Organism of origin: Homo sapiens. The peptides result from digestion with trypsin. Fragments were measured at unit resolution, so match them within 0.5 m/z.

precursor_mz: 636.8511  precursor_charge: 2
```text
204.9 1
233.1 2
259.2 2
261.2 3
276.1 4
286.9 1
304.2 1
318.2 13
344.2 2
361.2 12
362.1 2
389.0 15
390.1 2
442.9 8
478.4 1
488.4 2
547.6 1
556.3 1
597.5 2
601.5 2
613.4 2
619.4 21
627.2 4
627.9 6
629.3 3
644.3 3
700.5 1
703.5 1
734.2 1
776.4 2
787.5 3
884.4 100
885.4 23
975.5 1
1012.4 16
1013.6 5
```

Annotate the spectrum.
644.3,y6+
787.5,y7+
884.4,y8+
442.9,y8++
1012.4,y10+
261.2,b2+
318.2,b3+
389.0,b4+
629.3,b6+
233.1,a2+
361.2,a4+
627.9,prec-H2O++
390.1,b4+ isotope
885.4,y8+ isotope

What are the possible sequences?
LFGAPE[+14.0157]PSTIAR
ID confidence: 0.90

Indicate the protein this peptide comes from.
La-related protein 1 (LARP1, Q6PKG0), residues 754 to 765.

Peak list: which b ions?
b2, b3, b4 and b6.

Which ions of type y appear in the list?
y6, y7, y8 and y10.